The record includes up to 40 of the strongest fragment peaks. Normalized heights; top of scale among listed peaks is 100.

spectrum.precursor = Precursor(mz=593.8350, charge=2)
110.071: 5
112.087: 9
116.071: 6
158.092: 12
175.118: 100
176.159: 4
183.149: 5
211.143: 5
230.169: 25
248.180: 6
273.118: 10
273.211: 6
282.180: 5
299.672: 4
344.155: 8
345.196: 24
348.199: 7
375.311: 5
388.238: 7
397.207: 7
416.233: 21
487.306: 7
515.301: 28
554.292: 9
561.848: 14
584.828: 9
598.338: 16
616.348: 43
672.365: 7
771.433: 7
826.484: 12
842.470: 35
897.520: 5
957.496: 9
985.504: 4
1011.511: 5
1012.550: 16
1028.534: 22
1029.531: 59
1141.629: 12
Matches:
- [TMT6plex]-DAVTPLADR [99%]
Mods: a TMT 6/10/11-plex tag on the N-terminus
Chemical formula: C48[13C]4H88N13[15N]O17
Theoretical neutral mass: 1185.6556 Da
Precursor mass error: -0.2 ppm
Intensity explained: 72%
Backbone bonds with an ion: 7 of 8
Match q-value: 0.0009
Protein match: VWFA domain-containing protein (NEMVEDRAFT_v1g207953, A7S7E3)
Protein positions: 4554-4562
Precursor neutral mass: 1185.655 Da
Peak identities:
  112.087 imm R-NH3
  158.092 y1-NH3
  175.118 y1
  183.149 internal PL-CO
  211.143 internal PL
  230.169 intact tag
  273.118 y2-NH3
  282.180 internal PLA
  344.155 y3-NH3
  345.196 b1
  388.238 a2
  397.207 internal PLAD
  416.233 b2
  487.306 a3
  515.301 b3
  554.292 y5-NH3
  584.828 precursor-H2O^2
  598.338 b4-H2O
  616.348 b4
  672.365 y6
  771.433 y7
  826.484 b6
  842.470 y8
  897.520 b7
  1012.550 b8

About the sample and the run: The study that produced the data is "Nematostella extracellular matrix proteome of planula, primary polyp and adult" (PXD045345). This one is from Nematostella vectensis. The digesting enzyme was trypsin. Source instrument: Q Exactive.